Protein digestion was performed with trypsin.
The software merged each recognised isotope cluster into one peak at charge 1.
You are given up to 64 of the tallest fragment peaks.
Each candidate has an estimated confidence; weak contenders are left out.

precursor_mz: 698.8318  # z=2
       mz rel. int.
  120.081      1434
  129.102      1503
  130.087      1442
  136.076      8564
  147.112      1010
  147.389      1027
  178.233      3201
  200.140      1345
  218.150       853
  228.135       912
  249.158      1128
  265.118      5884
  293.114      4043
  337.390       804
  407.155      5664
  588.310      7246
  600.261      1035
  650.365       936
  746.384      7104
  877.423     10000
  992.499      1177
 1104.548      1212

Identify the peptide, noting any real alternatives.
YENLMGTPSWAK - confident

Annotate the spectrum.
y8 at 877.423; imm(Y) at 136.076; y5 at 588.310; y7 at 746.384; a2 at 265.118; b3 at 407.155; b2 at 293.114; y1-H2O at 129.102; y1-NH3 at 130.087; y2-H2O at 200.140; y10 at 1104.548; y1 at 147.112; NL internal at 228.135; y2 at 218.150

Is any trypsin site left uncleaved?
No site was missed.